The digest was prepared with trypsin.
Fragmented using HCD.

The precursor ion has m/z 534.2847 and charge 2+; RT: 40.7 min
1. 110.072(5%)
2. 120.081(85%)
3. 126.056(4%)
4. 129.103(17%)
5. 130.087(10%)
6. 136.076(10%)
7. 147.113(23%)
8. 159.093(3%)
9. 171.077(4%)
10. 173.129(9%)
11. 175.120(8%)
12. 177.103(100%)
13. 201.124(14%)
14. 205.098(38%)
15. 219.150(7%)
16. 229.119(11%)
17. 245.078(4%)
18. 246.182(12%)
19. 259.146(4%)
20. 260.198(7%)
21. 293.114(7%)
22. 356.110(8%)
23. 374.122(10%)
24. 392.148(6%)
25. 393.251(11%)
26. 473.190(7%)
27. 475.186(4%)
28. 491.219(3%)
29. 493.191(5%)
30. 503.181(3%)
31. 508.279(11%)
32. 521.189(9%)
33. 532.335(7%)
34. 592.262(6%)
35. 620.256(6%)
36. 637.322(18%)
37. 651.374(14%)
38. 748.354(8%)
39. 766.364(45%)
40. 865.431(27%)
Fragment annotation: y(1) +K at 147.113; y(2) +V at 246.182; y(5) +YEI at 651.374; y(1)-H2O at 129.103; y(1)-NH3 at 130.087; imm. Y at 136.076
Potential peptides:
* MERYEIVK, 0.35
* MERYEVIK, 0.15
* ESSIYEVLK, 0.10
Different peptides fit this precursor.